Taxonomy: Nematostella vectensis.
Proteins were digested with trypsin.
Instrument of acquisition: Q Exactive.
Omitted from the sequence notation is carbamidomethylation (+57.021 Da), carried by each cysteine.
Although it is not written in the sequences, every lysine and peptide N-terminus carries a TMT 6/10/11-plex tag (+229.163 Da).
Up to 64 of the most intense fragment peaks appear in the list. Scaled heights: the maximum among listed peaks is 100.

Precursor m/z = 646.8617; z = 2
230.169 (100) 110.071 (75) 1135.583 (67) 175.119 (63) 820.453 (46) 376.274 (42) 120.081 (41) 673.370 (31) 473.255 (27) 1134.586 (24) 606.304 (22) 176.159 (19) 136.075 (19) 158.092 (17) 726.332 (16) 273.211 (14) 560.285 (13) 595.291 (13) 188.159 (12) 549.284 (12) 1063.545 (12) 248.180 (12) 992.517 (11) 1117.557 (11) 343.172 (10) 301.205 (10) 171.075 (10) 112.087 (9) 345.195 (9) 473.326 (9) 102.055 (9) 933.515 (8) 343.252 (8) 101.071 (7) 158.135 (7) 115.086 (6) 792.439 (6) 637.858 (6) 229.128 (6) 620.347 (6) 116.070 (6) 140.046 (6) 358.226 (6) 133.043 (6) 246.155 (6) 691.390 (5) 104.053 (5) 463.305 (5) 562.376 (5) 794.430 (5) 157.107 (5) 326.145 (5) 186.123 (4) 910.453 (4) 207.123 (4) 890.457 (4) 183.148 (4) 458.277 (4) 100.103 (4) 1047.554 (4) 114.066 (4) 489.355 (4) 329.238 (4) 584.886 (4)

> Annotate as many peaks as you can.
112.09 is Imm-R-NH3; 120.08 is Imm-F; 157.11 is y1-H2O; 158.09 is y1-NH3; 175.12 is y1; 229.13 is y2-NH3; 230.17 is tag ion; 246.16 is y2; 273.21 is a1; 301.21 is b1; 343.17 is y3-NH3; 358.23 is b2; 473.26 is b3; 560.29 is b4; 620.35 is y5; 637.86 is precursor-H2O++; 673.37 is b5; 792.44 is a6; 820.45 is b6; 933.52 is b7; 992.52 is y9; 1047.55 is b8

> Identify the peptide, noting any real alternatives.
AGDSIFINAR (confident)

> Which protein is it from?
Calpain-6 (NEMVEDRAFT_v1g191580, A7SN59), residues 444 to 453.

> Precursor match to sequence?
Expected m/z 646.8616; deviation +0.1 ppm.